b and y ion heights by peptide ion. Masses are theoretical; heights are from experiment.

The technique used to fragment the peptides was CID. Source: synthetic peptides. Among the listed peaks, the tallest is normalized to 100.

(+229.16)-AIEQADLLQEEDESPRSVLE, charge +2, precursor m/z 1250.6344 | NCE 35
414.29 9 b2
543.33 23 b3
580.78 2 y10 2+
603.35 5 y5
645.30 4 y11 2+
671.39 23 b4
700.40 23 y6
709.33 2 y12 2+
742.43 18 b5
765.87 2 y13 2+
787.43 36 y7
822.41 4 y14 2+
857.46 100 b6
915.44 5 y16 2+
916.47 67 y8
970.54 48 b7
979.47 5 y17 2+
1027.52 26 b16 2+
1031.50 22 y9
1043.99 7 y18 2+
1071.03 11 b17 2+
1083.62 45 b8
1100.53 9 y19 2+
1120.57 44 b18 2+
1160.54 35 y10
1211.68 40 b9
1289.59 14 y11
1340.73 19 b10
1417.64 18 y12
1469.77 15 b11
1530.73 18 y13
1584.80 46 b12
1643.81 45 y14
1713.84 17 b13
1758.84 13 y15
1800.87 10 b14
1829.88 9 y16
1897.92 2 b15
1957.93 6 y17

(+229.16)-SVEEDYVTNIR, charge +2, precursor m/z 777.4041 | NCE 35
288.20 3 y2
317.20 12 b1
402.25 3 y3
416.27 12 b2
503.29 6 y4
545.31 25 b3
602.36 7 y5
674.36 21 b4
765.43 96 y6
789.38 100 b5
880.45 18 y7
952.45 26 b6
1009.49 21 y8
1051.51 22 b7
1138.54 17 y9
1152.56 7 b8
1237.61 12 y10
1266.61 13 b9
1379.69 11 b10

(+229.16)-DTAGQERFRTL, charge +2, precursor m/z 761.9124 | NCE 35
345.20 8 b1
346.71 2 y5 2+
446.24 2 b2
494.26 1 b7 2+
517.28 2 b3
536.32 3 y4
539.29 1 y9 2+
567.79 9 b8 2+
574.30 1 b4
589.82 100 y10 2+
645.84 16 b9 2+
692.42 9 y5
696.37 16 b10 2+
702.36 3 b5
831.40 10 b6
987.51 2 b7
1134.57 1 b8
1178.63 7 y10

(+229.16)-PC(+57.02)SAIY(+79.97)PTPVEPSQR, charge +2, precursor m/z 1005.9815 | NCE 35
303.18 2 y2
390.21 1 y3
457.24 1 y8 2+
487.26 100 y4
505.77 4 y9 2+
574.29 19 b3
616.30 29 y5
627.28 7 y10 2+
645.32 43 b4
683.82 2 y11 2+
715.37 3 y6
719.34 2 y12 2+
758.41 53 b5
812.43 43 y7
842.87 3 y14 2+
913.47 7 y8
1010.53 14 y9
1098.49 2 b7
1199.54 4 b8
1253.56 21 y10
1296.59 2 b9
1366.64 15 y11
1395.66 20 b10
1437.68 8 y12
1524.71 51 y13
1684.74 3 y14
1836.84 4 b14

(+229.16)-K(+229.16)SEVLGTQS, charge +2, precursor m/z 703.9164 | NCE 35
234.11 2 y2
335.16 1 y3
451.79 39 b4 2+
505.26 3 y5
508.33 61 b5 2+
536.84 29 b6 2+
587.43 59 b1
604.33 2 y6
651.40 100 b8 2+
674.46 6 b2
733.37 2 y7
803.50 18 b3
902.57 31 b4
1015.66 26 b5
1072.68 15 b6
1173.72 13 b7

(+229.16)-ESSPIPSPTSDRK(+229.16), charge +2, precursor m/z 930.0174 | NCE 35
359.21 13 b1
376.28 15 y1
446.24 13 b2
466.77 1 y6 2+
532.38 56 y2
533.28 37 b3
558.81 18 y8 2+
615.36 1 y9 2+
630.33 9 b4
647.40 3 y3
707.40 7 y11 2+
734.44 4 y4
742.38 15 b12 2+
743.41 68 b5
750.91 52 y12 2+
835.48 2 y5
840.47 4 b6
932.54 2 y6
1019.57 5 y7
1116.62 100 y8
1125.60 2 b9
1212.63 2 b10
1229.71 5 y9
1326.76 38 y10
1327.66 60 b11
1413.79 8 y11
1483.76 9 b12
1500.82 14 y12

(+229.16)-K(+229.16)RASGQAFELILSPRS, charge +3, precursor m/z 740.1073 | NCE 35
294.22 3 b1 2+
359.20 8 y3
372.27 5 b2 2+
393.25 5 y7 2+
446.24 10 y4
451.30 5 b4 2+
457.77 3 y8 2+
479.81 8 b5 2+
531.30 8 y9 2+
543.84 15 b6 2+
559.32 25 y5
579.36 20 b7 2+
587.43 12 b1
630.85 23 y11 2+
652.90 40 b8 2+
659.36 15 y12 2+
672.40 45 y6
702.88 23 y13 2+
717.42 77 b9 2+
773.96 100 b10 2+
785.49 35 y7
814.57 8 b3
816.45 15 y15 2+
830.50 87 b11 2+
887.04 38 b12 2+
901.60 10 b4
914.53 23 y8
930.56 40 b13 2+
958.62 5 b5
979.09 20 b14 2+
1061.60 12 y9
1086.68 3 b6
1132.64 8 y10
1317.72 3 y12
1475.79 5 y14

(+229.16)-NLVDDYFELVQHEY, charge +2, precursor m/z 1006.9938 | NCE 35
344.21 4 b1
448.18 12 y3
457.30 5 b2
556.37 6 b3
576.24 5 y4
671.39 18 b4
675.31 6 y5
729.31 2 y11 2+
778.85 1 y12 2+
786.42 30 b5
788.39 7 y6
835.39 1 y13 2+
851.94 35 b12 2+
916.46 100 b13 2+
917.44 65 y7
949.48 19 b6
1064.50 3 y8
1096.55 9 b7
1225.59 28 b8
1227.57 14 y9
1338.68 25 b9
1342.59 9 y10
1437.75 38 b10
1457.62 3 y11
1556.69 2 y12
1565.80 34 b11
1669.77 2 y13

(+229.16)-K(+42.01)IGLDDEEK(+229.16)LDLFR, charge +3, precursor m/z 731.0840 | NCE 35
285.69 1 b3 2+
322.19 1 y2
400.28 15 b1
435.27 36 y3
510.82 10 y6 2+
513.36 5 b2
550.30 2 y4
570.38 3 b3
575.35 8 y7 2+
586.31 3 b8 2+
639.87 29 y8 2+
663.38 2 y5
683.47 2 b4
697.38 42 y9 2+
764.93 8 b9 2+
798.49 25 b5
821.48 4 b10 2+
839.95 11 y12 2+
878.99 100 b11 2+
896.49 20 y13 2+
913.52 25 b6
935.53 15 b12 2+
1009.07 13 b13 2+
1020.64 3 y6
1042.56 4 b7
1171.60 3 b8

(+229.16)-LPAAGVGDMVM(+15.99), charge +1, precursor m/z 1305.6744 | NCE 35
396.16 1 y3
511.19 7 y4
568.21 10 y5
582.38 11 b4
639.40 8 b5
667.28 1 y6
724.30 3 y7
738.47 19 b6
795.34 9 y8
910.52 75 b8
963.43 56 y10
1041.56 37 b9
1140.63 100 b10